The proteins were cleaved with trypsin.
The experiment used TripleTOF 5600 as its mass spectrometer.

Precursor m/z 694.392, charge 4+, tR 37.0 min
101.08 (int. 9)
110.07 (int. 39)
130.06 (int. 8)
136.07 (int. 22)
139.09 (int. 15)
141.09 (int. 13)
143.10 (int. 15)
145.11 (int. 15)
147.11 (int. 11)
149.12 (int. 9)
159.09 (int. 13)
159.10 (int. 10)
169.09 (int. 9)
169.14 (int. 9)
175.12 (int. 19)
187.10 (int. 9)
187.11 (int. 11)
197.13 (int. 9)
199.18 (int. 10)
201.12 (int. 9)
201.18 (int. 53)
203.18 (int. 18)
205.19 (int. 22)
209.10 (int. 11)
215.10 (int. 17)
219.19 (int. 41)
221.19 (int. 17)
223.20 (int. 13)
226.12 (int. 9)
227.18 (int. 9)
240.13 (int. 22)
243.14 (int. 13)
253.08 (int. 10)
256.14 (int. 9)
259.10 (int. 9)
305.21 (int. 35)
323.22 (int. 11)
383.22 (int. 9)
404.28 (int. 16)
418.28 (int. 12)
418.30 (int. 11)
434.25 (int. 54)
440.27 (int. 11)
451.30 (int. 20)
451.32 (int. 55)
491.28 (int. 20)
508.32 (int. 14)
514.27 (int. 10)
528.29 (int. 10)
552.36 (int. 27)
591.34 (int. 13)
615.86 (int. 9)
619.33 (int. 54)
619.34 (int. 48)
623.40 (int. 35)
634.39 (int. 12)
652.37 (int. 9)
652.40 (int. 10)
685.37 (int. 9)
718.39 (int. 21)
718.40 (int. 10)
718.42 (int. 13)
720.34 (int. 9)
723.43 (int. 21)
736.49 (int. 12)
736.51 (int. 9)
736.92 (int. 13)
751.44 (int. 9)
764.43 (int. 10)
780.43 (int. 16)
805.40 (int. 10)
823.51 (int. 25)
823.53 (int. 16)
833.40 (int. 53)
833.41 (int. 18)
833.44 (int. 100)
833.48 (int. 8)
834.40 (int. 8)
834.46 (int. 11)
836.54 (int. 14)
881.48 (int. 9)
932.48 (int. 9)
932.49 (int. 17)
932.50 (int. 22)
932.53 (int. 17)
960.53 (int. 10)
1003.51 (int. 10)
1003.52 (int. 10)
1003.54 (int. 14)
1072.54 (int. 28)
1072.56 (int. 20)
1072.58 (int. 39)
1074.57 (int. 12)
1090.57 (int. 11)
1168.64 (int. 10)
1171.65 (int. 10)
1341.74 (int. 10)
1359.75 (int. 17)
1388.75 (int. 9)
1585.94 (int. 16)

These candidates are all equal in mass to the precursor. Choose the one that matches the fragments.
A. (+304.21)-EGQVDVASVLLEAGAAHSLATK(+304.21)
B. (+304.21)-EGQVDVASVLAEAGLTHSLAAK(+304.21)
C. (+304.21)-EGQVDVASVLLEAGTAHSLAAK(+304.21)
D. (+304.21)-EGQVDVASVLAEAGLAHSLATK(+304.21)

A = (+304.21)-EGQVDVASVLLEAGAAHSLATK(+304.21). Matched b and y ion counts: 18 for A, 12 for B, 14 for C and 16 for D.

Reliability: 0.99
Peak assignments: 110.07 -> H immonium | 434.25 -> b1 | 451.32 -> y1 | 491.28 -> b2 | 552.36 -> y2 | 591.34 -> y15+++ | 615.86 -> y10++ | 619.33 -> b3 | 623.40 -> y3 | 718.40 -> b4 | 736.49 -> y4 | 736.92 -> y12++ | 823.51 -> y5 | 833.44 -> b5 | 932.50 -> b6 | 1003.54 -> b7 | 1072.56 -> b8-H2O | 1090.57 -> b8 | 1341.74 -> y11-H2O | 1359.75 -> y11 | 1585.94 -> y13